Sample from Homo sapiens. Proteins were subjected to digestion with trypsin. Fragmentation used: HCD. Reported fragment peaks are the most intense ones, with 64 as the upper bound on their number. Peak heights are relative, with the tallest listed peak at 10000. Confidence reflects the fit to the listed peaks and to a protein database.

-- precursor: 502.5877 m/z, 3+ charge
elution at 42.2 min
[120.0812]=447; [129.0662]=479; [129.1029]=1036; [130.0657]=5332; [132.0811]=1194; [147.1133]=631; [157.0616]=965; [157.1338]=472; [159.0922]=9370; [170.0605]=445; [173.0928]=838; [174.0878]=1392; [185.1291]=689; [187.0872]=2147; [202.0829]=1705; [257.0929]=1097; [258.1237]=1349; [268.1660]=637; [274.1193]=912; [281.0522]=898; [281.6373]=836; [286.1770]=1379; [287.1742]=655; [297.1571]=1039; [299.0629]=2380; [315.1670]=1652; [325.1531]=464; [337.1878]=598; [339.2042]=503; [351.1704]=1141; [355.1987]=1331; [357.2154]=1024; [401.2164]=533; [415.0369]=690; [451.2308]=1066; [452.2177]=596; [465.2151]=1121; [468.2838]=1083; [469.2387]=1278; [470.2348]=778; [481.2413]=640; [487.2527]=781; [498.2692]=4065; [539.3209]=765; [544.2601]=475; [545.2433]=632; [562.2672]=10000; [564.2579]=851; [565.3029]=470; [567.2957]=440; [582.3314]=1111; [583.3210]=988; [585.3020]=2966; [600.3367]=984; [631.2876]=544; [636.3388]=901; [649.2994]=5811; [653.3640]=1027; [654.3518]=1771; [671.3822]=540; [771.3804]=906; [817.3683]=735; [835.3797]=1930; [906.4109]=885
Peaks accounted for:
* 147.11 = y1
* 351.17 = y3
* 465.22 = y4
* 562.27 = y5
* 281.64 = y5(2+)
* 649.30 = y6
* 325.15 = y6(2+)
* 835.38 = y7
* 906.41 = y8
* 202.08 = b2
* 315.17 = b3
* 487.25 = b5
* 600.34 = b6
* 129.10 = y1-18
* 401.22 = y4-64
* 498.27 = y5-64
* 545.24 = y5-17
* 585.30 = y6-64
* 631.29 = y6-18
* 771.38 = y7-64
* 817.37 = y7-18
* 297.16 = b3-18
* 469.24 = b5-18
* 582.33 = b6-18
* 653.36 = b7-18
* 654.35 = b7-17
* 174.09 = a2
* 287.17 = a3
* 157.13 = internal-AL-28
* 173.09 = internal-TA
* 185.13 = internal-AL
* 258.12 = internal-AW
* 268.17 = internal-ITA-18
* 274.12 = internal-WS
* 286.18 = internal-ITA
* 357.22 = internal-TALA
* 159.09 = imm. W
Peptide candidates:
1) NSITALAWSPNGM[+15.9949]K 0.99
Modified residues: oxidation on M13 | Molecular formula: C65H104N18O21S | Explained intensity: 70% | Bonds covered: 10 of 13 | Protein: Tectonin beta-propeller repeat-containing protein 2 (TECPR2, O15040) | Protein positions: 128-141 | Organism: Homo sapiens | Neutral mass: 1504.741 Da | Stretches of unproven order: N1-S2, T4-A5, G12-M13